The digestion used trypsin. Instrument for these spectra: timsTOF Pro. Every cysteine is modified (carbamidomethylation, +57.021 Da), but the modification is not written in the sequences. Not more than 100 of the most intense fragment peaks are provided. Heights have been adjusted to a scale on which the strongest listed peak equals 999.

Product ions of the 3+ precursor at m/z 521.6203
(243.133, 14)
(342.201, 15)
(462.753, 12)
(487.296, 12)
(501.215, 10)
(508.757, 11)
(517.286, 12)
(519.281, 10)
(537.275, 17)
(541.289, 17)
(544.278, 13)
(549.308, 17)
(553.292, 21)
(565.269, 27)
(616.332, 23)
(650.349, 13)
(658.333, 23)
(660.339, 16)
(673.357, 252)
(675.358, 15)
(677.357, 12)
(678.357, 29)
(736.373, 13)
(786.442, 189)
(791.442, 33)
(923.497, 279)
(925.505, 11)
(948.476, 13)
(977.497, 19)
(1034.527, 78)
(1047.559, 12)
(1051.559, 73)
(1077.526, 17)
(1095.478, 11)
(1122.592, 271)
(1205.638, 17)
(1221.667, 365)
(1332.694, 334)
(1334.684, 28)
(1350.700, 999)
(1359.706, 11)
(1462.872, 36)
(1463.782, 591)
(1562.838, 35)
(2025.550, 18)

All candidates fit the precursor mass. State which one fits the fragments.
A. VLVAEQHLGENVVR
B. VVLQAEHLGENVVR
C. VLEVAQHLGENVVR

VLEVAQHLGENVVR, labeled C.

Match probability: 0.99
Labelled peaks: y12 = 1350.700 | y13 = 1463.782 | y11 = 1221.667 | y12-H2O = 1332.694 | y8 = 923.497 | y10 = 1122.592 | y6 = 673.357 | y7 = 786.442 | y9-NH3 = 1034.527 | y9 = 1051.559 | y5 = 616.332 | y10-NH3²⁺ = 553.292 | b3 = 342.201 | internal-LE = 243.133 | y4 = 487.296